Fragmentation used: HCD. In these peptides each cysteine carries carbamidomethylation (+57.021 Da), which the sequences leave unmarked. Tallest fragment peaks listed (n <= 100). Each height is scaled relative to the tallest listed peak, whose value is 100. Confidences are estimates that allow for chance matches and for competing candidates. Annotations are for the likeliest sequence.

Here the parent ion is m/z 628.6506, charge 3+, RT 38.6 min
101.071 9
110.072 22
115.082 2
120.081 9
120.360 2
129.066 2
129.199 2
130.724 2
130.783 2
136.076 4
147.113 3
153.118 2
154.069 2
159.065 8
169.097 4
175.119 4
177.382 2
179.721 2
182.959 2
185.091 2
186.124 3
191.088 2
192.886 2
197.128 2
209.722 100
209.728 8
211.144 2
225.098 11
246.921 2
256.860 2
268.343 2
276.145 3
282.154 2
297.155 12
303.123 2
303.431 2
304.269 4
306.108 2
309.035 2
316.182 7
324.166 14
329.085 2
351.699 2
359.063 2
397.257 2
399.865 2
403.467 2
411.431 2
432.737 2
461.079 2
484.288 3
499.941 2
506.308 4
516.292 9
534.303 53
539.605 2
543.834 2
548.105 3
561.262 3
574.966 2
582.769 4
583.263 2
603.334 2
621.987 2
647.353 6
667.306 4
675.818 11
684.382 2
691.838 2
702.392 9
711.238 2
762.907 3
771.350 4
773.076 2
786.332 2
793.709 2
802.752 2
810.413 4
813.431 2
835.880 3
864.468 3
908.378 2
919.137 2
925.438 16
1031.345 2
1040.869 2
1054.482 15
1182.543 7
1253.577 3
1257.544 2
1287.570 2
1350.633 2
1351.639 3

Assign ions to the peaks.
y(1) +K = 147.113, y(3) +HL = 397.257, y(4) +S = 484.288, y(5) +Y = 647.353, y(6) +Y = 810.413, y(7) +D = 925.438, y(8) +E = 1054.482, y(9) +Q = 1182.543, y(10) +A = 1253.577, y(11) +P = 1350.633, y(11)^2 = 675.818, b(2) +HS = 225.098, b(3) +V = 324.166, b(5) +PL = 534.303, b(6)^2 +P = 316.182, b(7) +A = 702.392, b(7)^2 = 351.699, y(9)-H2O^2 = 582.769, y(9)-NH3^2 = 583.263, y(11)-NH3^2 = 667.306, b(5)-H2O = 516.292, b(7)-H2O = 684.382, b(8)-NH3 = 813.431, a(5) = 506.308, int PA = 169.097, int VP = 197.128, int PL = 211.144, int PAQ = 297.155, Q immonium = 101.071, H immonium = 110.072, Y immonium = 136.076, y(11) iso1 = 1351.639

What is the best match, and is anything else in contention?
HSVPLPAQEDYYSHLK
Confidence: 99%

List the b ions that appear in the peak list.
b2, b3, b5, b6 and b7.

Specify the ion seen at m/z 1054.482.
m/z 1054.482 is identified as y(8), representing the last 8 residues (EDYYSHLK), charge 1+.

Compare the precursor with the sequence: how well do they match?
The mass error is +4.6 ppm, as the calculated m/z is 628.6477.

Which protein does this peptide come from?
Atrophin-1 (ATN1, P54259), residues 1168 to 1183.